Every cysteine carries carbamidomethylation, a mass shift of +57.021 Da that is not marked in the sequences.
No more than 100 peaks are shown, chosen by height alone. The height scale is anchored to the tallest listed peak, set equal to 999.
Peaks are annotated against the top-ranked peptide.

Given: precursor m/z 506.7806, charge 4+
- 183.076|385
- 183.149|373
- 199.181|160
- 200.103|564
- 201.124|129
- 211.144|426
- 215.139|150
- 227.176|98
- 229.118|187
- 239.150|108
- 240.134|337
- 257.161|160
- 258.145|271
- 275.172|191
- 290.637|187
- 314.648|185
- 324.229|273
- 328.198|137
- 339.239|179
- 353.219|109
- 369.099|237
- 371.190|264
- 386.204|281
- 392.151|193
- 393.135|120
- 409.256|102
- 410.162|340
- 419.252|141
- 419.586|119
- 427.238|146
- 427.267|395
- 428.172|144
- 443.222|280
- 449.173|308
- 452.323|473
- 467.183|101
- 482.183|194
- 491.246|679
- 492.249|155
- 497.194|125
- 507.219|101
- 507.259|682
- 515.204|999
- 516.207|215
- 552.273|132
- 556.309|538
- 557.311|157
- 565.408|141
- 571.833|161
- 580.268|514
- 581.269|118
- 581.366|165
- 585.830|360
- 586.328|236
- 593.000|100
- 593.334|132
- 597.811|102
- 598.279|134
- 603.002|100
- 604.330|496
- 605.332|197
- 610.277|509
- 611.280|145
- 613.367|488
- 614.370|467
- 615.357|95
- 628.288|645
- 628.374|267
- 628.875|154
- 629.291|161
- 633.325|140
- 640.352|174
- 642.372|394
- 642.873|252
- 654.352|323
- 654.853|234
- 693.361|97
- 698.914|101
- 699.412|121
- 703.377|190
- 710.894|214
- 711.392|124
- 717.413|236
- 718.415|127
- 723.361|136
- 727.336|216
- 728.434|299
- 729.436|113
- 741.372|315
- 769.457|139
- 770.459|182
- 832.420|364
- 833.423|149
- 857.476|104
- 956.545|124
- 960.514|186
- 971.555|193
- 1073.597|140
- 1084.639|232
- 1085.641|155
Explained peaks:
183.076	b2-17
200.103	b2
257.161	y2-18
258.145	y2-17
275.172	y2
314.648	y5^2
324.229	int. PLI
328.198	b3
339.239	int. KPL
369.099	int. SE[Cation:Al]Q
371.190	y6^2
409.256	b4-18
410.162	y3-18
427.267	b4
428.172	y3
452.323	int. KPLI
482.183	int. LSE[Cation:Al]Q
497.194	y4-18
515.204	y4
516.207	y4 isotope
556.309	b5
557.311	b5 isotope
585.830	b10^2
586.328	b10^2 isotope
610.277	y5-18
611.280	y5-18 isotope
628.288	y5
629.291	y5 isotope
642.372	b11^2
642.873	b11^2 isotope
698.914	b12^2
699.412	b12^2 isotope
703.377	b6
723.361	y6-18
741.372	y6
832.420	b7
833.423	b7 isotope
960.514	b8
Sequences that fit:
1. AQKVEFEKPLILLSEQK with an aluminium ion in place of three protons (+23.958 Da) (unlocalised) - 90%
Taxon: Chaetomium thermophilum | Observed mass: 2023.093 Da

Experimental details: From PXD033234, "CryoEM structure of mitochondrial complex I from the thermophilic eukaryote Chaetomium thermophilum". Sample from Thermochaetoides thermophila. The sample: material: purified mitochondrial complex I. Proteins were proteolysed with trypsin. The mass spectrometer used was Orbitrap Fusion Lumos, with HCD as the fragmentation method.